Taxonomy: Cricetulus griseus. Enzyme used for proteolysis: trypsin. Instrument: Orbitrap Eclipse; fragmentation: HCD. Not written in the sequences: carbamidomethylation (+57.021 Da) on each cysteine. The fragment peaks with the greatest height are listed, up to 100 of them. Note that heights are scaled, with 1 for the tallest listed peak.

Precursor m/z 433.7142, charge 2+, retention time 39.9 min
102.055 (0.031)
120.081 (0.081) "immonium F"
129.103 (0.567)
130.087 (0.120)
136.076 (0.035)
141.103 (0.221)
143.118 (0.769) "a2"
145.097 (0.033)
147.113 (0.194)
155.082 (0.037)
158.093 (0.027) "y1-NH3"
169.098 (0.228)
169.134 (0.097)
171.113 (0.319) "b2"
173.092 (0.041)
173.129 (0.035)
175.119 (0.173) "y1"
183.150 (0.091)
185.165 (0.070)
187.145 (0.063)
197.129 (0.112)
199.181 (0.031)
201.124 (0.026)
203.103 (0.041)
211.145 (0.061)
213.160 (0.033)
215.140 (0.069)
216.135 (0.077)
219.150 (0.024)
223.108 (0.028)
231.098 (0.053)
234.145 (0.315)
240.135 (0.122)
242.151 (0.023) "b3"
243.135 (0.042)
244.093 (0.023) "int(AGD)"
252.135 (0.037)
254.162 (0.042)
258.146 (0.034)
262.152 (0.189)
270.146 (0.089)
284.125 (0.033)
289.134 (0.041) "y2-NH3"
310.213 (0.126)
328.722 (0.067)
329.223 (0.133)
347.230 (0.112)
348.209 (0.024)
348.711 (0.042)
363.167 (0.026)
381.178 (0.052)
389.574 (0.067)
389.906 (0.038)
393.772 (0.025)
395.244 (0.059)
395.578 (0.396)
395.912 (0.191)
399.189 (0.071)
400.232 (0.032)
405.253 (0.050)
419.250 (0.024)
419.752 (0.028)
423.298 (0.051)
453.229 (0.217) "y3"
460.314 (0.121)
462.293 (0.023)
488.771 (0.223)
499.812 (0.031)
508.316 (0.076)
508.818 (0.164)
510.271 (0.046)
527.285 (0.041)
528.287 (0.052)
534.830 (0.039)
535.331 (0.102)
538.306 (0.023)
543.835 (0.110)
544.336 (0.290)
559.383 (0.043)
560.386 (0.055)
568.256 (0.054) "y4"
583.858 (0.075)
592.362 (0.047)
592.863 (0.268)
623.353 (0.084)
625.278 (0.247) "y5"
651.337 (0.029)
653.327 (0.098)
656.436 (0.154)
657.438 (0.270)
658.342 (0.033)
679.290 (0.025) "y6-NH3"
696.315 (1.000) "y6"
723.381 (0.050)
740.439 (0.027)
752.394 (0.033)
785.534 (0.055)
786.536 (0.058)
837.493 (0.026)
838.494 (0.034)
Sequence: AVAGDFMR (99%)
Modifications: none; Molecular formula: C37H59N11O11S; Calculated monoisotopic mass: 865.4116 Da; Error: +2.6 ppm; Explained intensity: 28%; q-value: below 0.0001
Probably co-isolated: LPATEKPVLLSK (3+), giving y1 = 147.113 | b2 = 211.145 | y2 = 234.145 | y3 = 347.230 | y4 = 460.314 | y5 = 559.383 | y6 = 656.436